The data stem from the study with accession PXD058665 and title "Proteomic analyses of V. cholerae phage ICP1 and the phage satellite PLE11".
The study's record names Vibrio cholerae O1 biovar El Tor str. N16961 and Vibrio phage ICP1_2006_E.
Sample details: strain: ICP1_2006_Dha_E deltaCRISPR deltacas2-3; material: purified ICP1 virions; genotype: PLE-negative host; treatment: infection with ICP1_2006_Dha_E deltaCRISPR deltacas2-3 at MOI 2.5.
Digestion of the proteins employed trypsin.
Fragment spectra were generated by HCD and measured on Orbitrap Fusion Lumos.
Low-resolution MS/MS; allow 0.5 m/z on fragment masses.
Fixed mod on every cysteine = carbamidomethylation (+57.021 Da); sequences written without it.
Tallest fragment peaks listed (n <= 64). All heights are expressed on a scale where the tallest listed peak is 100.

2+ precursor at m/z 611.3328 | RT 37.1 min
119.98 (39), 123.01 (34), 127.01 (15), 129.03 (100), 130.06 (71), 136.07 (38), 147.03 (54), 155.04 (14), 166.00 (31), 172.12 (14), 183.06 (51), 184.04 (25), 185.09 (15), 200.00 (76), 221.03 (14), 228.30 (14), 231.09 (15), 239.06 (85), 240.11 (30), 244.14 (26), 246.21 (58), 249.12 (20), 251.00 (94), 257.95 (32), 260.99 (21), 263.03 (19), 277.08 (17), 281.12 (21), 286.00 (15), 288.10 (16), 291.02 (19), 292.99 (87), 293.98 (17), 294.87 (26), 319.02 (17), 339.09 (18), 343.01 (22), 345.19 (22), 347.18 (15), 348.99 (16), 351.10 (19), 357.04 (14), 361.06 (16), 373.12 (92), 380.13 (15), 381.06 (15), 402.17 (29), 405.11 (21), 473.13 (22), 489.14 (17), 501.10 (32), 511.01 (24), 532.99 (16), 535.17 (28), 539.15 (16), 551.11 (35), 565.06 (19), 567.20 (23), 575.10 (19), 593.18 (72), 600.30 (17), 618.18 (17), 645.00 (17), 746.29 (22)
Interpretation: AQFEKESGVVK
Confidence: 0.99
Modified residues: none
Precursor mass error: +9.0 ppm
Intensity explained: 28%
Bonds covered: 9 of 10
Source protein: Peptidyl-prolyl cis-trans isomerase (VC_0354, Q9KV04)
Order taken from the database: A1-Q2
Ion assignments:
ion	m/z
y(1)-H2O	129.03
b(2)	200.00
y(2)	246.21
y(1)	147.03
b(2)-NH3	183.06
immonium F	119.98
y(4)	402.17
y(3)	345.19
y(7)	746.29
a(3)	319.02
y(6)	618.18
y(6)-H2O	600.30
y(5)	489.14
b(3)	347.18
a(2)	172.12